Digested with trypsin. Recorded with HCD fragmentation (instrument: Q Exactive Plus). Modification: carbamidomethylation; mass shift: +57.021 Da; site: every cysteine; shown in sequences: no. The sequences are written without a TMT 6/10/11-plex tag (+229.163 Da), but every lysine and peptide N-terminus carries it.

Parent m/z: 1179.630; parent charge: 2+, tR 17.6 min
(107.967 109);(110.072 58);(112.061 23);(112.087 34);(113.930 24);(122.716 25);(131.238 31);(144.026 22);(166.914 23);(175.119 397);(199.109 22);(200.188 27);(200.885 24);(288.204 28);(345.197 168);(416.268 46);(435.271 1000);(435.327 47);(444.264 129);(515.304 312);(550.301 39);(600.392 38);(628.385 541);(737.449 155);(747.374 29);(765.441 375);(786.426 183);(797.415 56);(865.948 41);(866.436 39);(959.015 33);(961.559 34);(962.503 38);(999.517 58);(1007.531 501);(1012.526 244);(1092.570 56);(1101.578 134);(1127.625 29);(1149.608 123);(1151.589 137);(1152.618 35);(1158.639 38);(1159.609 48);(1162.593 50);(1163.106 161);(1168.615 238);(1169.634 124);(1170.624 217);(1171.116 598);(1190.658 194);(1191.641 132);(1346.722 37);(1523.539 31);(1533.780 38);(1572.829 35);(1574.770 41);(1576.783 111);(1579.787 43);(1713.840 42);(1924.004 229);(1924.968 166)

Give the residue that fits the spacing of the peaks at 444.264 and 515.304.
A residue mass of 71.037, that of alanine (A), matches the observed gap of 71.040.

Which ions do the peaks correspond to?
435.27 y3
1171.12 prec-NH3(2+)
628.39 b4
1007.53 y17(2+)
175.12 y1
765.44 b5
515.30 b3
1012.53 y8
1168.62 y9
1924.00 b15
1170.62 prec-H2O(2+)
1190.66 b9
786.43 y6
345.20 b1
737.45 a5
1151.59 y9-NH3
444.26 b2
1576.78 y13-NH3
110.07 immonium H
797.42 y13(2+)
1092.57 b17(2+)
416.27 a2
1713.84 y14-NH3
865.95 y14(2+)
550.30 y4
600.39 a4
962.50 b15(2+)
1346.72 b10
1572.83 b12
112.09 immonium R-NH3
961.56 b7
288.20 y2

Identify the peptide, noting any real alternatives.
DVALHPVNDRPEHVDFLR [99%]

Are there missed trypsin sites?
No missed cleavages.

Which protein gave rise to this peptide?
Large ribosomal subunit protein bL25 (rplY, A0A222EUH0), residues 79 to 96.

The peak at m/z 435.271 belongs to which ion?
The peak at m/z 435.271 belongs to y3, i.e. the last 3 residues (FLR), charge 1+.

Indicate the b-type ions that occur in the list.
b1, b2, b3, b4, b5, b7, b9, b10, b12, b15 and b17.